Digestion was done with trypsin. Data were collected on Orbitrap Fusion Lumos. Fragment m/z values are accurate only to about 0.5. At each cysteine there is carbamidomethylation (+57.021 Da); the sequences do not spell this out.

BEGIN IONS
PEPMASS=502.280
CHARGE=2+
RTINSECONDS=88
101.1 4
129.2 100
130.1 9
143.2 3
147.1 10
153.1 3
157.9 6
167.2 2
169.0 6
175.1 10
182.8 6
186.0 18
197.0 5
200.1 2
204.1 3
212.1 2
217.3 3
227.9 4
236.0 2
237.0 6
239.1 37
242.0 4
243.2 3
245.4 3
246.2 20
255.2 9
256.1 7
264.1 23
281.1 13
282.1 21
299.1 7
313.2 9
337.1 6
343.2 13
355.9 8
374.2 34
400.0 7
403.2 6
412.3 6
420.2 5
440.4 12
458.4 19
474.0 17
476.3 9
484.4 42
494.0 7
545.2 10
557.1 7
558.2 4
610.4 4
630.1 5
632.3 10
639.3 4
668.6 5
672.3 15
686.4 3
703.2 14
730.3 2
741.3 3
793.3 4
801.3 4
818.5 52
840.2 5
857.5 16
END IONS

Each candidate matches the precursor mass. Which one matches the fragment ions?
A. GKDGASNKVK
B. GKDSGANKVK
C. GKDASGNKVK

Option C, GKDASGNKVK.

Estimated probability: 99%
Marked peaks:
ion	m/z
y1 +K	147.1
y2 +V	246.2
y3 +K	374.2
y5 +GN	545.2
y6 +S	632.3
y7 +A	703.2
y8 +D	818.5
y9^2 +K	474.0
b2 +GK	186.0
b7	630.1
b9 +KV	857.5
y1-18	129.2
y7-17	686.4
y7-18^2	343.2
y8-17	801.3
b2-17	169.0
b8-17	741.3
a2	157.9
a8	730.3